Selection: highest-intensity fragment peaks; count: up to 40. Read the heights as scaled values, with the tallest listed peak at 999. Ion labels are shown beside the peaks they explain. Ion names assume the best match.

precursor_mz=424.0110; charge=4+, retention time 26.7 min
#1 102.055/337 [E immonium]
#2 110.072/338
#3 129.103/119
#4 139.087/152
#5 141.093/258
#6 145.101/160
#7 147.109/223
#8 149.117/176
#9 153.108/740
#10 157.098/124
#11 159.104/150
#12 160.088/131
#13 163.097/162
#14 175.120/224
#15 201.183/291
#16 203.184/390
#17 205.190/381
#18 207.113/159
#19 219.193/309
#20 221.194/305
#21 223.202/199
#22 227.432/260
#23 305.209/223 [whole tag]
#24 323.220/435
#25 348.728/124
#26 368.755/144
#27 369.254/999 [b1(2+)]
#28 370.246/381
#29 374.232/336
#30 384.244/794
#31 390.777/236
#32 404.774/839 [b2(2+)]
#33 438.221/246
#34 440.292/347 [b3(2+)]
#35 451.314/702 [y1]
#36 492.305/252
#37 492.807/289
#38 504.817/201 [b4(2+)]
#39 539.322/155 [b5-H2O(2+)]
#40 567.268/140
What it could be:
1. [+304.2054]-K[+304.2054]AAESFK[+304.2054]	90%
Mods: an iTRAQ 8-plex tag on the N-terminus, an iTRAQ 8-plex tag on K1 and an iTRAQ 8-plex tag on K7 | Monoisotopic mass: 1692.0338 Da | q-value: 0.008

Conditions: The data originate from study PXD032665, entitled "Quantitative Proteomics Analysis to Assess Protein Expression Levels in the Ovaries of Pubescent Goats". Sample species: Capra hircus. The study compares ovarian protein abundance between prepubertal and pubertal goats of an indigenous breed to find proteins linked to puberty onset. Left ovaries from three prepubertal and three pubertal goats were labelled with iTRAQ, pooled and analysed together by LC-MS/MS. The sample: strain: Anhui white goat; material: ovary; itraq mix: prepubertal and pubertal ovaries. Protease for the digest: trypsin. Acquisition instrument: Q Exactive HF.